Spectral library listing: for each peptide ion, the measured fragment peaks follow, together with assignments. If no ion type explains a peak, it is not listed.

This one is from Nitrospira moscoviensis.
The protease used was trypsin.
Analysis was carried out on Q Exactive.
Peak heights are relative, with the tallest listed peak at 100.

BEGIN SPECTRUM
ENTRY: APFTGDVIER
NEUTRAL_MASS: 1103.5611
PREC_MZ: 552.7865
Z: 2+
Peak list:
mz[86.097] = 100 [imm. L/I]
mz[789.405] = 91 [y7]
mz[141.102] = 80 [a2]
mz[175.118] = 79 [y1]
mz[169.096] = 72 [b2]
mz[936.475] = 72 [y8]
mz[120.081] = 69 [imm. F]
mz[217.133] = 64 [internal-PF-CO]
mz[688.359] = 47 [y6]
mz[245.128] = 32 [internal-PF]
mz[516.312] = 30 [y4]
mz[84.045] = 16 [imm. E-H2O]
mz[508.263] = 16 [y9-H2O++]
mz[346.175] = 10 [internal-PFT]
mz[102.055] = 10 [imm. E]
mz[417.244] = 10 [y3]
mz[112.087] = 9 [imm. R-NH3]
mz[304.160] = 9 [y2]
END SPECTRUM
Match confidence: 99%